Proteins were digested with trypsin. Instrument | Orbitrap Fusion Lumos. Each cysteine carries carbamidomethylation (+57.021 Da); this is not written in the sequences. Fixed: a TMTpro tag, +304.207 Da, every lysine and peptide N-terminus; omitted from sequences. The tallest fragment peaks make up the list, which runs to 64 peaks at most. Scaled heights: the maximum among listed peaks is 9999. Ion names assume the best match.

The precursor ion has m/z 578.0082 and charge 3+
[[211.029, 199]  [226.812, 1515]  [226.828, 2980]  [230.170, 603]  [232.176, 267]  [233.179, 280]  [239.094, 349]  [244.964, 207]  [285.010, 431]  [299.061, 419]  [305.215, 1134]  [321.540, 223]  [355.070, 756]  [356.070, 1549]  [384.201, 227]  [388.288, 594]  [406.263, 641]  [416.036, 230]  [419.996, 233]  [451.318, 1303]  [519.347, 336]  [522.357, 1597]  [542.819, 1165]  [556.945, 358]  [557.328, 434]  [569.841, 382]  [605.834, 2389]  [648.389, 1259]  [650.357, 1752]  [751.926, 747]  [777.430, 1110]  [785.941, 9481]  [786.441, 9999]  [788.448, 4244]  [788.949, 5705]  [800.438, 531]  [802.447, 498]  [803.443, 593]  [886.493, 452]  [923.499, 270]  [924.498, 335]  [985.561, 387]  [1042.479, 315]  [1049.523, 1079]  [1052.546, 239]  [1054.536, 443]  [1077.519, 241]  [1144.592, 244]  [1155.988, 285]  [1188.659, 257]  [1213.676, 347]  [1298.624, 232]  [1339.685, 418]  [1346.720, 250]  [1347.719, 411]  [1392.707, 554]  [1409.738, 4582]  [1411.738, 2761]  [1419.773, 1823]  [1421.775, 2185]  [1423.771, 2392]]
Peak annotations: {"451.32": "y1 +K", "522.36": "y2 +A", "886.49": "y6", "985.56": "y7 +V", "542.82": "y8++ +V", "1213.68": "y9 +E", "406.26": "b1 +T", "519.35": "b2 +I", "648.39": "b3 +E", "305.22": "cleaved tag"}
Call: TIEVVGIGDAK, carrying a sodium ion in place of a proton (+21.982 Da) at an undetermined site (toss-up)
Neutral mass: 1731.003 Da